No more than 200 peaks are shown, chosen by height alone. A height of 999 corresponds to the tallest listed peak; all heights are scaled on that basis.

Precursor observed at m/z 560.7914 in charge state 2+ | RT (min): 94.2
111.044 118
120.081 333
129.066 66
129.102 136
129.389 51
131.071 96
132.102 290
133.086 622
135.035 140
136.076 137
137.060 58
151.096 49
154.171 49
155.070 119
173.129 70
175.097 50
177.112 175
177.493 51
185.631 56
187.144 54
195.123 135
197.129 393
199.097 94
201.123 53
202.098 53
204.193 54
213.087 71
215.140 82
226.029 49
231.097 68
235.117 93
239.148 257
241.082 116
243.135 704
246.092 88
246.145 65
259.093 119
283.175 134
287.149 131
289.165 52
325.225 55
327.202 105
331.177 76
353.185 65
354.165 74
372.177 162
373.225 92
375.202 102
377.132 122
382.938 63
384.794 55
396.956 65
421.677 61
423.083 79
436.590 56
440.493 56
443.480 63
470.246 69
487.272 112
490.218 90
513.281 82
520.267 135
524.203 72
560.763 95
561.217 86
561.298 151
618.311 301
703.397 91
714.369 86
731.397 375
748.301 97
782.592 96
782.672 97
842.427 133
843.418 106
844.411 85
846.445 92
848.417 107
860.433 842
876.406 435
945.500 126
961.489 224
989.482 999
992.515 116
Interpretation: KIMNMIEEI
Probability correct: 0.99
Precursor error: +1.3 ppm
Matched intensity: 39%
Organism: Homo sapiens
Precursor neutral mass: 1119.568 Da
Residues whose order the peaks leave open: K1-M3
Annotated peaks:
mz,ion
132.102,y1
373.225,b3
487.272,b4
618.311,b5
731.397,b6
860.433,b7
989.482,b8
243.135,y2-H2O
372.177,y3-H2O
470.246,b4-NH3
714.369,b6-NH3
842.427,b7-H2O
843.418,b7-NH3
703.397,a6
961.489,a8
377.132,int. MNM
490.218,int. IMNM

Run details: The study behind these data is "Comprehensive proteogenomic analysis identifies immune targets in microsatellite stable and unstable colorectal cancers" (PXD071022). Sample origin: Homo sapiens. Experimental condition: material: primary tumor tissue (colon); clinical group: colorectal adenocarcinoma; extract: HLA class I peptides (W6/32 immunoprecipitation). Digestion protocol: none (no protease). Source instrument: Orbitrap Ascend.